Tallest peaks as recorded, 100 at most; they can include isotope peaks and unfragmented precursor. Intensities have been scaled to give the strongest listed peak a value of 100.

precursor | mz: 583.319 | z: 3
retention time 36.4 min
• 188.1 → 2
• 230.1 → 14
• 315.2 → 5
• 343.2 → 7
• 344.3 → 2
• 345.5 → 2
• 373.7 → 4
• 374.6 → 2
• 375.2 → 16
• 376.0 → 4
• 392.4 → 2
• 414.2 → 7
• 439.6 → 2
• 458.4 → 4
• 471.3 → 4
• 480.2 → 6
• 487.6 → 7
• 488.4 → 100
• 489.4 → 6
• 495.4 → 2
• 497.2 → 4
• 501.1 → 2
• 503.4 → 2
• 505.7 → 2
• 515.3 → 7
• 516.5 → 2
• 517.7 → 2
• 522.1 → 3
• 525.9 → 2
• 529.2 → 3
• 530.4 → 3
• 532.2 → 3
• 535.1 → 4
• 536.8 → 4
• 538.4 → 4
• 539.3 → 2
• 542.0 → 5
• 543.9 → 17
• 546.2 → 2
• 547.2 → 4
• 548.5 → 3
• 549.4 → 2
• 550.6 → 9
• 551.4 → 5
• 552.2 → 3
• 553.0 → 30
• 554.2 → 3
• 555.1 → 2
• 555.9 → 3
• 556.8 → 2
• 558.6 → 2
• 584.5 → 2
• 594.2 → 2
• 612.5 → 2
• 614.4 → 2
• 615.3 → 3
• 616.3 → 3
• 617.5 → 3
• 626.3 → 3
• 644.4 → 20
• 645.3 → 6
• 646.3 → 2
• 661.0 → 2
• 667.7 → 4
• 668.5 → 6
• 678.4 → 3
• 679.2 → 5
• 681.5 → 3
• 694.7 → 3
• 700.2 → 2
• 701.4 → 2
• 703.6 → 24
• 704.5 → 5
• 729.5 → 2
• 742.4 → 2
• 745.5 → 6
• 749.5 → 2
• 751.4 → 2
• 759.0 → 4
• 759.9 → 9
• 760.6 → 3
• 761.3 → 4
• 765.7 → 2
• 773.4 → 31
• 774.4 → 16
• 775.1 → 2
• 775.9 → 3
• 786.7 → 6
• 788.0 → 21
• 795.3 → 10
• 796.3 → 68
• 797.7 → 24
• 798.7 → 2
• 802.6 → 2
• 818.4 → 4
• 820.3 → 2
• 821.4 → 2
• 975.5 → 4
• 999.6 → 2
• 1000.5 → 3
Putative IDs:
- (+229.16)-IATEEPEK(+229.16)C(+57.02)GR, high
Modified residues: a TMT 6/10/11-plex tag on the N-terminus, a TMT 6/10/11-plex tag on K8 and carbamidomethylation on C9
Theoretical neutral mass: 1746.9340 Da
Matched intensity: 44%
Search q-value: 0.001
Protein: Uncharacterized protein (PECAL_1P21200, A0A8J2WEU9)
Protein positions: 132-142
Neutral mass: 1746.935 Da
Residues the ladder does not order: P6-E7, K8-R11
Assignments: 315.2 = a1+, 343.2 = b1+, 375.2 = y4++ or y3-NH3+, 414.2 = b2+, 488.4 = y6++, 515.3 = b3+, 516.5 = b3+ iso1, 543.9 = y7-H2O++, 553.0 = y7++, 626.3 = b4-H2O+, 644.4 = b4+, 645.3 = b4+ iso1, 703.6 = y10++, 749.5 = y4+, 773.4 = b5+, 774.4 = b5+ iso1, 975.5 = y6+, 999.6 = b7+

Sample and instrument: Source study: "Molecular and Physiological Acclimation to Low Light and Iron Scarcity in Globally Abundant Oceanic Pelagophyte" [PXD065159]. Species sampled: Pelagomonas calceolata. Sample conditions: strain: CCMP1756; material: cells; medium: Aquil synthetic seawater; mixed conditions: iron replete, deplete and resupply at high and low light, day and night, plus pooled reference; fraction: 4. Proteolysis was carried out with trypsin. The fragmentation method was CID, and the measurements were made on LTQ Orbitrap Velos. Low-resolution MS/MS; allow 0.5 m/z on fragment masses.